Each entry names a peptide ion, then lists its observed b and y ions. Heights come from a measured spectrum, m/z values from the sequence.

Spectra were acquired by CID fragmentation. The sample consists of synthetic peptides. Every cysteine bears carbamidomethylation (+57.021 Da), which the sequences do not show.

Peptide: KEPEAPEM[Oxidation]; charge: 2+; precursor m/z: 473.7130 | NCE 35
166.05 9 y_1
258.14 10 b_2
278.14 1 b_5^2
295.10 1 y_2
326.67 1 b_6^2
355.20 1 b_3
391.19 1 b_7^2
392.15 100 y_3
463.19 20 y_4
484.24 20 b_4
555.28 97 b_5
592.23 1 y_5
652.33 3 b_6
689.28 51 y_6
781.37 25 b_7
818.32 1 y_7

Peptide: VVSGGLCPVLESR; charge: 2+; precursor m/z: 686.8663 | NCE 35
199.14 2 b_2
262.15 14 y_2
286.18 8 b_3
343.20 2 b_4
391.19 16 y_3
400.22 3 b_5
430.72 5 y_7^2
487.26 1 y_8^2
504.28 13 y_4
513.30 19 b_6
515.77 2 y_9^2
544.28 4 y_10^2
587.80 100 y_11^2
603.35 1 y_5
637.33 9 y_12^2
673.33 23 b_7
700.40 80 y_6
770.39 1 b_8
860.43 82 y_7
869.45 9 b_9
973.51 11 y_8
982.54 15 b_10
1030.54 13 y_9
1087.56 18 y_10
1111.58 14 b_11
1174.59 46 y_11
1198.61 2 b_12

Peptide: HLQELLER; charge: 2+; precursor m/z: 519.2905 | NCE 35
175.12 5 y_1
251.15 52 b_2
254.63 1 b_4^2
265.67 1 y_4^2
304.16 3 y_2
311.17 1 b_5^2
330.19 1 y_5^2
367.71 1 b_6^2
379.21 2 b_3
394.22 1 y_6^2
417.25 5 y_3
432.23 1 b_7^2
450.76 2 y_7^2
508.25 6 b_4
530.33 12 y_4
621.34 4 b_5
659.37 24 y_5
734.42 5 b_6
787.43 100 y_6
863.46 8 b_7
900.51 37 y_7

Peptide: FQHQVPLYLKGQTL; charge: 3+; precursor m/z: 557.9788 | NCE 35
207.10 1 b_3^2
233.15 6 y_2
271.13 1 b_4^2
276.13 3 b_2
320.66 10 b_5^2
330.21 3 y_6^2
361.21 1 y_3
369.19 13 b_6^2
411.74 25 y_7^2
413.19 3 b_3
418.23 3 y_4
425.73 59 b_7^2
468.28 1 y_8^2
507.26 89 b_8^2
516.81 100 y_9^2
541.25 11 b_4
546.32 92 y_5
563.81 5 b_9^2
566.34 1 y_10^2
627.85 18 b_10^2
640.32 55 b_5
656.36 2 b_11^2
659.41 34 y_6
698.90 17 y_12^2
720.39 35 b_12^2
737.37 1 b_6
762.93 9 y_13^2
770.92 89 b_13^2
822.47 36 y_7
850.46 15 b_7
935.56 4 y_8
1013.52 4 b_8
1032.61 7 y_9
1126.60 5 b_9
1131.68 1 y_10
1311.72 1 b_11

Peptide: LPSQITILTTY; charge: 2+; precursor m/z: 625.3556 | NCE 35
182.08 13 y_1
211.14 1 b_2
283.13 51 y_2
298.18 2 b_3
384.18 46 y_3
426.23 5 b_4
497.26 52 y_4
539.32 43 b_5
610.34 21 y_5
640.37 21 b_6
711.39 38 y_6
753.45 81 b_7
824.48 3 y_7
866.53 100 b_8
952.53 1 y_8
967.58 52 b_9
1039.57 1 y_9
1068.63 45 b_10
1136.62 1 y_10

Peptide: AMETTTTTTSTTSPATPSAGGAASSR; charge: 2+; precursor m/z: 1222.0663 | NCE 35
349.18 1 y_3
420.22 2 y_4
534.22 1 b_5
548.28 2 y_6
605.30 7 y_7
635.27 2 b_6
659.32 1 y_15^2
676.34 3 y_8
736.32 2 b_7
763.37 1 y_9
837.37 2 b_8
860.42 88 y_10
938.41 2 b_9
955.46 1 y_21^2
961.47 22 y_11
1005.98 1 y_22^2
1025.45 1 b_10
1032.51 5 y_12
1056.51 2 y_23^2
1126.49 3 b_11
1129.56 100 y_13
1186.55 3 y_25^2
1216.59 1 y_14
1314.57 8 b_13
1317.64 17 y_15
1411.63 1 b_14
1418.69 10 y_16
1482.66 3 b_15
1505.72 16 y_17
1583.71 15 b_16
1606.77 10 y_18
1707.81 6 y_19
1767.80 1 b_18
1808.86 1 y_20
1838.83 2 b_19
1895.85 1 b_20
1909.91 2 y_21
1952.88 1 b_21

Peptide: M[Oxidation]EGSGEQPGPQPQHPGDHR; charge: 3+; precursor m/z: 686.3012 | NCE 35
277.09 6 b_2
291.14 1 y_5^2
312.18 26 y_2
334.11 3 b_3
359.67 2 y_6^2
421.14 3 b_4
427.20 1 y_3
472.23 15 y_8^2
478.16 2 b_5
484.23 1 y_4
536.26 1 y_9^2
581.28 11 y_5
584.78 8 y_10^2
607.20 5 b_6
613.29 6 y_11^2
661.82 100 y_12^2
718.34 9 y_6
725.85 3 y_13^2
735.26 16 b_7
738.81 5 b_14^2
787.34 1 b_15^2
790.37 4 y_14^2
815.85 1 b_16^2
818.88 23 y_15^2
832.31 1 b_8
846.40 1 y_7
862.40 16 y_16^2
873.36 32 b_17^2
889.34 3 b_9
890.91 63 y_17^2
941.89 3 b_18^2
943.45 5 y_8
955.43 8 y_18^2
1114.45 6 b_11
1168.56 1 y_10
1211.50 1 b_12
1225.58 1 y_11
1339.56 1 b_13
1476.62 1 b_14

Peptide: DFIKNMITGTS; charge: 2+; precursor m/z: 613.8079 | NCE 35
207.10 3 y_2
263.10 16 b_2
264.12 7 y_3
309.67 1 b_5^2
365.17 36 y_4
375.19 1 b_6^2
376.19 19 b_3
426.22 1 y_8^2
431.73 2 b_7^2
478.25 21 y_5
482.25 21 b_8^2
482.76 21 y_9^2
504.28 15 b_4
510.76 3 b_9^2
556.29 6 y_10^2
561.29 100 b_10^2
618.32 2 b_5
723.33 21 y_7
749.37 23 b_6
851.43 25 y_8
862.45 83 b_7
963.50 34 b_8
964.51 31 y_9
1020.52 13 b_9
1121.57 2 b_10

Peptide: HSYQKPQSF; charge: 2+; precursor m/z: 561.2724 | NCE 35
166.09 1 y_1
225.10 49 b_2
253.12 6 y_2
367.70 1 y_6^2
371.19 2 b_6^2
381.18 1 y_3
388.16 10 b_3
435.22 13 b_7^2
449.23 1 y_7^2
478.23 100 y_4
492.74 1 y_8^2
516.22 34 b_4
606.32 25 y_5
644.32 48 b_5
734.38 21 y_6
741.37 3 b_6
869.43 7 b_7
897.45 83 y_7
956.46 2 b_8
984.48 65 y_8